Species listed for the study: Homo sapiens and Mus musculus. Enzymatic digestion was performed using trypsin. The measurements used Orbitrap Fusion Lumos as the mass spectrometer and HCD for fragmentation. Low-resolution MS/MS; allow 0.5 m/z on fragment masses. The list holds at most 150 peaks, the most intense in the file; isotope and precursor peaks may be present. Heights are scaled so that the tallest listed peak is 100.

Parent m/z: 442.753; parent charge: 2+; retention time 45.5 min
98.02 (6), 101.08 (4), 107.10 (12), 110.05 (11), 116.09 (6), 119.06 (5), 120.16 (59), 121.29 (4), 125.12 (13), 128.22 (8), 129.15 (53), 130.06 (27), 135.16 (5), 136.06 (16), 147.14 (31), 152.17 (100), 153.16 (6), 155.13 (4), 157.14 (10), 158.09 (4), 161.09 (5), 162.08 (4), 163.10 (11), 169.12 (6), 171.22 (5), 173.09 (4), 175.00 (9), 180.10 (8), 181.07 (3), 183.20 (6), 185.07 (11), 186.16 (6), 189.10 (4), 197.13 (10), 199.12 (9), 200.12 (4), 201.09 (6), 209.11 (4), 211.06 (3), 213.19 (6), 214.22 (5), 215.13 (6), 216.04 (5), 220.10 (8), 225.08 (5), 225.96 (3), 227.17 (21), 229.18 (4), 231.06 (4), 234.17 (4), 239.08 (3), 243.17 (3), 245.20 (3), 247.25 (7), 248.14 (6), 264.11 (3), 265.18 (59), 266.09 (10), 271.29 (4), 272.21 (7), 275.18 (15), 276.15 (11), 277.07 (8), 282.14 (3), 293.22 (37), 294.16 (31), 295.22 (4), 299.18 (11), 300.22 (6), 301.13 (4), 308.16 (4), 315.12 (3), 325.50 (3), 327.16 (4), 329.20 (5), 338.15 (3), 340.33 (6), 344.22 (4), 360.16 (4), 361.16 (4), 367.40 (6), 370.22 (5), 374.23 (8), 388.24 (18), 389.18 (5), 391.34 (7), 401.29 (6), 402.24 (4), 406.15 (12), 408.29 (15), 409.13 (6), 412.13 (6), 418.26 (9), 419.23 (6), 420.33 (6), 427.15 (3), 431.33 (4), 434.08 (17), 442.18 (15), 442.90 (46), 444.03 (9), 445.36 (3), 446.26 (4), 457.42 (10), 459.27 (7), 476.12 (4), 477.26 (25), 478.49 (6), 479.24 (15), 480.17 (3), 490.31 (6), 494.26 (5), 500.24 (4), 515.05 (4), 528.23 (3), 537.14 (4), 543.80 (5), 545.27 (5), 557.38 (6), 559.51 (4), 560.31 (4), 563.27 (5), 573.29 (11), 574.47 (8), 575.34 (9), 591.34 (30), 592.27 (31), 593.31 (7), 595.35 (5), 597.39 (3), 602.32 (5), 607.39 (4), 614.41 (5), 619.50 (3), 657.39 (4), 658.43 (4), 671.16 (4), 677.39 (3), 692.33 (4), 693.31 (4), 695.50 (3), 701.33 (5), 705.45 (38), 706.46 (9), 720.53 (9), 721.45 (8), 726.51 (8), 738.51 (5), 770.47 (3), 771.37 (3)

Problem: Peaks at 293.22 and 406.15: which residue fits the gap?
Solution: gap=112.93; residue=leucine or isoleucine (L/I); residue mass=113.08

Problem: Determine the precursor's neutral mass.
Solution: In daltons, 883.491, from (m/z − 1.00728) × 2.

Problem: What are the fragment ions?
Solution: y1 = 147.14, y3 = 408.29, y4 = 479.24, y5 = 592.27, y6 = 705.45, b1 = 180.10, b2 = 293.22, b3 = 406.15, b4 = 477.26, b5 = 591.34, y1-H2O = 129.15, y5-NH3 = 575.34, b2-H2O = 275.18, b3-H2O = 388.24, b4-H2O = 459.27, b5-H2O = 573.29, a1 = 152.17, a2 = 265.18, imm(H) = 110.05, imm(F) = 120.16, b3-H2O M+1 = 389.18, y3 M+1 = 409.13, y4 M+1 = 480.17, y5 M+1 = 593.31, y6 M+1 = 706.46

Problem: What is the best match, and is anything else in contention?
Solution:
  [Acetyl]-HILANFK (confidence 85%)
  none of these (confidence 15%)

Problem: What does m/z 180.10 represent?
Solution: The peak at m/z 180.10 is assigned to b1, which represents the first residue (H), charge 1+.

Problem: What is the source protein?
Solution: Translationally-controlled tumor protein (TPT1, P13693, Homo sapiens), residues 124 to 130 (not unique: other genes encoding it, 1).